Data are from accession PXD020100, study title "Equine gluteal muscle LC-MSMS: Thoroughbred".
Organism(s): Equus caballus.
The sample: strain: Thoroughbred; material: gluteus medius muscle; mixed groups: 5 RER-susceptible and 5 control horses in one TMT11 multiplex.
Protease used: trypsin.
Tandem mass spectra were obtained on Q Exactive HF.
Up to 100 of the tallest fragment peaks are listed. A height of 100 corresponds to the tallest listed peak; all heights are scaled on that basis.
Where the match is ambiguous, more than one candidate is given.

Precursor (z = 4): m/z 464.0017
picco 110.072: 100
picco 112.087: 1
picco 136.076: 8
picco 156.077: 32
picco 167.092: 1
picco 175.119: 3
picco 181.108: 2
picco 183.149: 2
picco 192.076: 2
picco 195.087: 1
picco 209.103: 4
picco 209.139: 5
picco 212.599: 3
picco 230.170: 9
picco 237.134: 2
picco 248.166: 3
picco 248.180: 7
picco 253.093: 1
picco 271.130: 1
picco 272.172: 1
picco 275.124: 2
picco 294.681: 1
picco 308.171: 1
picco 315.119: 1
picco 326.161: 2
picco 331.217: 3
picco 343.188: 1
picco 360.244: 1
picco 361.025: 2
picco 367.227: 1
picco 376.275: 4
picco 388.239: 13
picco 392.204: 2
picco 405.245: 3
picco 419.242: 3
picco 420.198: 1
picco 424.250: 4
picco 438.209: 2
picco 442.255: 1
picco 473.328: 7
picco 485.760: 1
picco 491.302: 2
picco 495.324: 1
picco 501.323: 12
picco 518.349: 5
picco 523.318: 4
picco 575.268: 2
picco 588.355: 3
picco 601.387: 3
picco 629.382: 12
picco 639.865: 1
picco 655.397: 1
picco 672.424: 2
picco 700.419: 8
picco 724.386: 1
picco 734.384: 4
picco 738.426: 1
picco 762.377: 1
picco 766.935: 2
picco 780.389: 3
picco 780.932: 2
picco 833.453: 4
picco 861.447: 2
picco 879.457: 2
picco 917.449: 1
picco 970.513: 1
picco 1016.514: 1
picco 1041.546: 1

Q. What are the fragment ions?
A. imm. H at 110.072 | y1 at 156.077 | b2 at 388.239 | b4 at 629.382 | b3 at 501.323 | cleaved tag at 230.170 | b5 at 700.419 | a3 at 473.328 | internal-HV-CO at 209.139 | internal-AH at 209.103 | a4 at 601.387 | b6(2+) at 419.242 | b1 at 331.217 | internal-HV at 237.134 | a5 at 672.424 | b13(2+) at 780.932 | internal-AH-CO at 181.108 | y2-H2O at 275.124 | y6 at 575.268 | internal-WR at 343.188 | y9 at 1016.514 | y8 at 917.449 | imm. R-NH3 at 112.087 | internal-VWR at 442.255 | internal-PGAGH at 420.198 | internal-GH-CO at 167.092 | internal-GH at 195.087 | internal-AHV at 308.171 | a2 at 360.244 | b9(2+) at 639.865

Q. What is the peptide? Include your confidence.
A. [TMT6plex]-TGLQAHVWRPGAGHH (confidence 99%)

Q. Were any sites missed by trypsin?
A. The peptide contains none.

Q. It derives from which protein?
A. Synaptopodin 2-like protein (SYNPO2L, F7DZH1), residues 1017 to 1031.

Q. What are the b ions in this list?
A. b1, b2, b3, b4, b5, b6, b9 and b13.